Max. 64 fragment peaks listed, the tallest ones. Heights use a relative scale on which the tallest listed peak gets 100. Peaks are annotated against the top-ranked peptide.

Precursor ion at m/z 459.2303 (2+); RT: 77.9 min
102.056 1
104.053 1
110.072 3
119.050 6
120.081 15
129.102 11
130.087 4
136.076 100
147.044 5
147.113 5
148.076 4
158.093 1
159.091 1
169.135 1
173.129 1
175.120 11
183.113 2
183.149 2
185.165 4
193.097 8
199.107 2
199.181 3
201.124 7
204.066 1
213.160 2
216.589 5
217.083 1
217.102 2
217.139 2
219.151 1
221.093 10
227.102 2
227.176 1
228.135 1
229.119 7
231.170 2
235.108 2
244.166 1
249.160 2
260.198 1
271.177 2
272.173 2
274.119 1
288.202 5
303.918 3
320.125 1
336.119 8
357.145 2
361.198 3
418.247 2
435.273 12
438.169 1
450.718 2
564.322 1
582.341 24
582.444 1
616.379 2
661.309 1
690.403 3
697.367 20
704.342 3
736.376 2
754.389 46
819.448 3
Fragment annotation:
120.08 imm F
136.08 imm Y
158.09 y1-NH3
175.12 y1
193.10 a2
221.09 b2
271.18 y2-NH3
288.20 y2
320.13 GDF internal
336.12 b3
418.25 y3-NH3
435.27 y3
450.72 prec-NH3(2+)
582.34 y4
697.37 y5
736.38 y6-H2O
754.39 y6
Top candidate: YGDFFIR (prob. 0.99)
Modified residues: none | Theoretical neutral mass: 916.4443 Da | Intensity explained: 68% | Protein: Eukaryotic translation initiation factor 3 subunit L (Eif3l, Q8QZY1) | Species: Mus musculus | Measured neutral mass: 916.446 Da

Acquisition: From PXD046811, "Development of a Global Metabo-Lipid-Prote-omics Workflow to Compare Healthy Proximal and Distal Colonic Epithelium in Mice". Sample origin: Mus musculus. Experimental condition: genotype: wild type; health: healthy. Protease used: trypsin. Mass spectrometer: Q Exactive HF-X. Fragmentation method: HCD.